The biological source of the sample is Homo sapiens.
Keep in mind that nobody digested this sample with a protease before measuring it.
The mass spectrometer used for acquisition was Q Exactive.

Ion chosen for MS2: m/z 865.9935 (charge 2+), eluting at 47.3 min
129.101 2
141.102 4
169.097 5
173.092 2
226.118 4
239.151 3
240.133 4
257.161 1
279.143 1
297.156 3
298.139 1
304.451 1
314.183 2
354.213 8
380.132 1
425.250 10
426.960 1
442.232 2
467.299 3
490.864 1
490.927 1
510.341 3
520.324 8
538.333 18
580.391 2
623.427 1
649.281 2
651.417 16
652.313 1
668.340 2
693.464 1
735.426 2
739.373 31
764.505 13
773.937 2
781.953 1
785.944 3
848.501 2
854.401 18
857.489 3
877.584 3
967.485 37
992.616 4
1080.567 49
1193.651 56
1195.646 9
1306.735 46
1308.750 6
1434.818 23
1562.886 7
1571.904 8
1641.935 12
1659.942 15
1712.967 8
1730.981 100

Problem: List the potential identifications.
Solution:
1. APQKLLILDARSYTAA - firm, 99%

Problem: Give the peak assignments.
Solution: 141.102 a(2) | 169.097 b(2) | 173.092 internal-TA | 226.118 internal-PQ | 257.161 internal-QK | 279.143 b(3)-H2O | 297.156 b(3) | 354.213 internal-PQK | 425.250 b(4) | 467.299 internal-PQKL | 510.341 a(5) | 520.324 b(5)-H2O | 538.333 b(5) | 623.427 a(6) | 651.417 b(6) | 668.340 y(6) | 693.464 internal-PQKLLI | 735.426 b(13)^2+ | 739.373 y(7) | 764.505 b(7) | 781.953 y(14)^2+ | 785.944 b(14)^2+ | 854.401 y(8) | 857.489 precursor-NH3^2+ | 877.584 b(8) | 967.485 y(9) | 992.616 b(9) | 1080.567 y(10) | 1193.651 y(11) | 1306.735 y(12) | 1434.818 y(13) | 1562.886 y(14) | 1641.935 b(15) | 1659.942 y(15) | 1730.981 precursor

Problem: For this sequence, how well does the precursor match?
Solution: Calculated m/z 865.9936 implies an error of -0.1 ppm.

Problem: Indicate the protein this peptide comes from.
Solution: Phosphatidylinositol-3,5-bisphosphate 3-phosphatase MTMR4 (MTMR4, Q9NYA4), residues 302 to 317.

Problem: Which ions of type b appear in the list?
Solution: b2, b3, b4, b5, b6, b7, b8, b9, b13, b14 and b15.

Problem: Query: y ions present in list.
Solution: y6, y7, y8, y9, y10, y11, y12, y13, y14 and y15.